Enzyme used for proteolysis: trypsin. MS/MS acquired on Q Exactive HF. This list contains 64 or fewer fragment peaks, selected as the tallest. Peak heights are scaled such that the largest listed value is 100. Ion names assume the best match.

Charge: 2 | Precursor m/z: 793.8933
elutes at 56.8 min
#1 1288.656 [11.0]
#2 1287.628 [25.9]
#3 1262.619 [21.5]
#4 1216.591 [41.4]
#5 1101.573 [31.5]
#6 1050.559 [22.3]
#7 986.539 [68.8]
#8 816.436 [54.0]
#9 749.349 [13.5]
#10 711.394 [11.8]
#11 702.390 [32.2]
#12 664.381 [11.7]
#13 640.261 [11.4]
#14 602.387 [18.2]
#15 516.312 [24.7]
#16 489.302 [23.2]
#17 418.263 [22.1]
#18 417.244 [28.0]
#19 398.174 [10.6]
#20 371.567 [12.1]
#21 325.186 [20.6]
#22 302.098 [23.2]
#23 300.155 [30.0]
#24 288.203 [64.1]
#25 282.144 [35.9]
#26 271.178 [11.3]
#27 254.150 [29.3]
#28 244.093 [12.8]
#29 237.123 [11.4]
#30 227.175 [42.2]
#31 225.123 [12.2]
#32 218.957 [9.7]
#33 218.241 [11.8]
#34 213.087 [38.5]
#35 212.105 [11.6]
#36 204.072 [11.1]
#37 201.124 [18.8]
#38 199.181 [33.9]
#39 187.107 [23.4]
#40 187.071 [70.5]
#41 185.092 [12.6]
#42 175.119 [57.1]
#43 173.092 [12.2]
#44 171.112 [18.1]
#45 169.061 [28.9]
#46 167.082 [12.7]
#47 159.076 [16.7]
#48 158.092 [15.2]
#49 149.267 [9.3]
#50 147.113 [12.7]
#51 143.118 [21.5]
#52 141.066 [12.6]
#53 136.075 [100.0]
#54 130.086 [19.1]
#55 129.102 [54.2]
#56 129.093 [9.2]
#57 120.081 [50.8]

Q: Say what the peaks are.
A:
y1 +R	175.12
y2 +I	288.20
y3 +E	417.24
y4 +V	516.31
y5 +W	702.39
y6 +N	816.44
y8 +GI	986.54
y9 +D	1101.57
y10 +D	1216.59
y11 +A	1287.63
b2 +EG	187.07
b3 +L	300.16
y1-NH3	158.09
y2-NH3	271.18
b2-H2O	169.06
b3-H2O	282.14
b7-H2O	640.26
a2	159.08
int GL-CO	143.12
int GL	171.11
int ADD	302.10

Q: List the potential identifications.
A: EGLADDGINWVEIR
Conf.: 99%

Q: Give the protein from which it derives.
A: Adenosine deaminase CECR1-A (IFM53868_10454, A0ABQ1BE83, Aspergillus udagawae), residues 267 to 280; the same sequence is also encoded elsewhere (other genes: 6).